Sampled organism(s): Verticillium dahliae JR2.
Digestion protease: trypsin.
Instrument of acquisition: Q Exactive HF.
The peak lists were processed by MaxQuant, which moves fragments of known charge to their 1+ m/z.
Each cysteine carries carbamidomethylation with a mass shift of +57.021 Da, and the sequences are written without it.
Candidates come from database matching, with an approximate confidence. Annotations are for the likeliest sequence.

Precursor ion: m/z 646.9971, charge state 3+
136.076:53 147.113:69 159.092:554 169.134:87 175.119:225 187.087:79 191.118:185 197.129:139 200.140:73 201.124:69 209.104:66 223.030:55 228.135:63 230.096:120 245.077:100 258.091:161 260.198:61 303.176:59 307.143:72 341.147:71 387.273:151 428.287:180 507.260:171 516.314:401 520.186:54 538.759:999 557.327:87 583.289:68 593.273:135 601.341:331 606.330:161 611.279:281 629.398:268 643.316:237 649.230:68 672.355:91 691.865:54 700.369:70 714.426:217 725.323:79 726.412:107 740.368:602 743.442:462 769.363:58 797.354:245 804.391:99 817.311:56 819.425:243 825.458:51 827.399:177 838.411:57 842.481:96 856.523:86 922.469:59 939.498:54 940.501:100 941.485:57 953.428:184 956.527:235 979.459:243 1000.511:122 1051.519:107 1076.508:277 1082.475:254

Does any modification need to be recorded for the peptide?
No modifications to list.

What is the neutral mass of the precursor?
M = (m/z − 1.00728) × 3 = 1937.969 Da.

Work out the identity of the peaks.
* 175.119 = y1
* 303.176 = y2
* 601.341 = y5
* 714.426 = y6
* 842.481 = y7
* 956.527 = y8
* 209.104 = b2
* 611.279 = b6
* 797.354 = b7
* 825.458 = y7-17
* 939.498 = y8-17
* 593.273 = b6-18
* 769.363 = a7
* 159.092 = imm. W

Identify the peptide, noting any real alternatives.
HASDTVWWNQINAIQR
Assignment confidence: strong

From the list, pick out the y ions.
y1, y2, y5, y6, y7 and y8.

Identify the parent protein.
Carboxylic ester hydrolase (VDGE_06284, A0A366NHX5), residues 358 to 373.